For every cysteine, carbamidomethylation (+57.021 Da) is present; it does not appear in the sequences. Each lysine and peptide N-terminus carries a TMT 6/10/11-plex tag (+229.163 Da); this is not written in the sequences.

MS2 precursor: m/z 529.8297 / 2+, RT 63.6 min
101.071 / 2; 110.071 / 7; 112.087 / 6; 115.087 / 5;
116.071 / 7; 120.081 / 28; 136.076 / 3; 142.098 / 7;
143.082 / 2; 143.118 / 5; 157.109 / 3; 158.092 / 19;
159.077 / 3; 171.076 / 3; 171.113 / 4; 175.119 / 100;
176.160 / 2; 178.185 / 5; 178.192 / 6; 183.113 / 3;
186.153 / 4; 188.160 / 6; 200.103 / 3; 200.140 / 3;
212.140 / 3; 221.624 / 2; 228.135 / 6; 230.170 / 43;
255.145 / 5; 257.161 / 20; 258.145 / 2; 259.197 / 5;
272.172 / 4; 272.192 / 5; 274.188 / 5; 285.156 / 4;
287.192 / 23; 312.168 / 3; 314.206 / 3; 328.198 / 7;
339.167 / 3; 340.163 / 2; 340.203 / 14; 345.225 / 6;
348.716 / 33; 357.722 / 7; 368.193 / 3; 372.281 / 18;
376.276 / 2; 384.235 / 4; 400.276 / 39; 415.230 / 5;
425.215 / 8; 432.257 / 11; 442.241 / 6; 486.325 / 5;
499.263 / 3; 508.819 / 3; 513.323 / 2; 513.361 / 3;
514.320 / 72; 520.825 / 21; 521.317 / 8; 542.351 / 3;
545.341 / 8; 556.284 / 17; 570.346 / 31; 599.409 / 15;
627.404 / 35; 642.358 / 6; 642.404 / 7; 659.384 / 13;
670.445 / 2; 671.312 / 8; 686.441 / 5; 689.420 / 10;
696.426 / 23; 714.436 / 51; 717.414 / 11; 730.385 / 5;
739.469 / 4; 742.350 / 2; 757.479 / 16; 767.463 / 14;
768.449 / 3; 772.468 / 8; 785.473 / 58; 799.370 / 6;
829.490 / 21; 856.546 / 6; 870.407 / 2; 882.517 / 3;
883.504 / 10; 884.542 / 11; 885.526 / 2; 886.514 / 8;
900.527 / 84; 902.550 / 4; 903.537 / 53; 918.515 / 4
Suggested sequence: GLNISAVR
How sure: very strong
Could also be: none
Modified residues: only the fixed ones | Elemental formula: C43[13C]4H84N13[15N]O13 | Precursor error: +0.2 ppm | Intensity explained: 58% | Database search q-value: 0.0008 | Organism: Homo sapiens
Explained peaks: {"R-NH3 immonium": 112.087, "int AV-CO": 143.118, "y1-H2O": 157.109, "y1-NH3": 158.092, "int SA": 159.077, "int AV": 171.113, "y1": 175.119, "int LN-CO": 200.140, "int LN": 228.135, "cleaved tag": 230.170, "y2-NH3": 257.161, "int SAV": 258.145, "a1": 259.197, "y2": 274.188, "b1": 287.192, "y3-NH3": 328.198, "y3": 345.225, "a2": 372.281, "b2": 400.276, "y4-NH3": 415.230, "y4": 432.257, "a3": 486.325, "b3": 514.320, "precursor-H2O++": 520.825, "precursor-NH3++": 521.317, "y5": 545.341, "a4": 599.409, "b4": 627.404, "y6-NH3": 642.358, "y6": 659.384, "a5": 686.441, "b5-H2O": 696.426, "b5": 714.436, "a6": 757.479, "b6-H2O": 767.463, "b6-NH3": 768.449, "y7": 772.468, "b6": 785.473, "a7": 856.546, "b7": 884.542}

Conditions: The sample was prepared from Homo sapiens. The digesting enzyme was trypsin. Instrument and fragmentation method: Q Exactive, HCD.